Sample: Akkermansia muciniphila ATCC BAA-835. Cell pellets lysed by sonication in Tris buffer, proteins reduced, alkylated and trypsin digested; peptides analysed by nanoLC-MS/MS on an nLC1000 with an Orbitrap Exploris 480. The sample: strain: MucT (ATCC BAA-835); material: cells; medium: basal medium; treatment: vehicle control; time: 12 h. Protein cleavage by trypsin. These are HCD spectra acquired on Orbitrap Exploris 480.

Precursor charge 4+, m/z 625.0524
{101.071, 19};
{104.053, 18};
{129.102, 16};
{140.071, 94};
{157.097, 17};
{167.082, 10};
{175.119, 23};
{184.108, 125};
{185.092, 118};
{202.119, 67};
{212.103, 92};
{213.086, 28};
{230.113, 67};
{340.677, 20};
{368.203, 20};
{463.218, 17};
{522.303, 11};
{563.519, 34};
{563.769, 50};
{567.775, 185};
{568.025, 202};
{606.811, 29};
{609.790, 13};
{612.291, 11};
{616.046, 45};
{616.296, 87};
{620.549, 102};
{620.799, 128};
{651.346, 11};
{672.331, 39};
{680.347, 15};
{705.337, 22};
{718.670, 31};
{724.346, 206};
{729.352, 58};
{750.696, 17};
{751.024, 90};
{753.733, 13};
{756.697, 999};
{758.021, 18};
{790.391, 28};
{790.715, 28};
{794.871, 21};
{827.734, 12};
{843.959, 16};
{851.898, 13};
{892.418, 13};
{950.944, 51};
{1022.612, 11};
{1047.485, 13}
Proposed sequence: QTPGGRPTNMNMNQYREFLSR - 0.99
Elemental formula: C104H165N35O33S2; Calculated mass: 2496.1750 Da; Precursor error: +2.2 ppm; Share of listed intensity explained: 71%; Bonds covered: 12 of 20; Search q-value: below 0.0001; Protein match: PA14 domain-containing protein (Amuc_1246, B2URI6); Protein positions: 159-179
Marked peaks: 756.697: y19+++ | 724.346: y18+++ | 568.025: y19++++ isotope | 567.775: y19++++ | 620.799: precursor-NH3++++ | 620.549: precursor-H2O++++ | 212.103: b2-H2O+ | 230.113: b2+ | 202.119: a2+ | 729.352: y11++ | 950.944: y15++ | 672.331: y10++ | 606.811: y9++ | 213.086: b2-NH3+ | 175.119: y1+ | 705.337: y17+++ | 794.871: y12++ | 368.203: internal PGGR | 101.071: a1+ | 104.053: Imm-M | 851.898: y13++ | 651.346: y5+ | 522.303: y4+